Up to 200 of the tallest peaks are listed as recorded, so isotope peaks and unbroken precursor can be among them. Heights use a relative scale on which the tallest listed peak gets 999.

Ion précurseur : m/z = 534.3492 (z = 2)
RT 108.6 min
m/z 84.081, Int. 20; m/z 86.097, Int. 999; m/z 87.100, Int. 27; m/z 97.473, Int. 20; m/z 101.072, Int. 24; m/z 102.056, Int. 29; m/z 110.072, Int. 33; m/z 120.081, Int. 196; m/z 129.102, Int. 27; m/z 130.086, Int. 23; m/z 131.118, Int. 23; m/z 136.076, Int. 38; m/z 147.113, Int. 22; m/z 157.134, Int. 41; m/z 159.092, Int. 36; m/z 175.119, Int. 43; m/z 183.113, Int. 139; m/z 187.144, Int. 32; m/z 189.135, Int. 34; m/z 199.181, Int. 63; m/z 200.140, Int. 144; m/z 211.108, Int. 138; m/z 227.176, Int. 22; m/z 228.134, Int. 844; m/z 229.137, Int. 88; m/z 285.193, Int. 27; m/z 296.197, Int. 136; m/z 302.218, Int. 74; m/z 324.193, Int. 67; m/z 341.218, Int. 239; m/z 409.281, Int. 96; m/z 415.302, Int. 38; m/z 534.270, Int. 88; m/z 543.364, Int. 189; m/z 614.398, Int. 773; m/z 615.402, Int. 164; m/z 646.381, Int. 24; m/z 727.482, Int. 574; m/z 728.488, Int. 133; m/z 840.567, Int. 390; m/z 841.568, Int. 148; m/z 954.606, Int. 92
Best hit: LNLLAQLIR(me)
Confidence: probable, 85%
Could also be: other, outside chance, 15%
PTMs: methylation on R9
Formula: C49H90N14O12
Share of listed intensity explained: 83%
Bond coverage: 8 of 8
Observed mass: 1066.684 Da
Interpreted peaks: 86.097: Imm-L/I, 87.100: Imm-L/I iso1, 101.072: Imm-Q, 189.135: y1, 199.181: LL-CO internal, 200.140: a2, 211.108: b2-NH3, 227.176: LL internal, 228.134: b2, 229.137: b2 iso1, 285.193: y2-NH3, 302.218: y2, 324.193: b3-NH3, 341.218: b3, 415.302: y3, 543.364: y4, 614.398: y5, 615.402: y5 iso1, 727.482: y6, 728.488: y6 iso1, 840.567: y7, 841.568: y7 iso1, 954.606: y8

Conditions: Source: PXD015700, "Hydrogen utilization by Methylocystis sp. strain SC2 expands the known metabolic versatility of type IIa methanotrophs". The origin of the sample is Methylocystis hydrogenophila. Experimental condition: strain: SC2; material: cells. The proteins underwent trypsin digestion. Acquired on Q Exactive.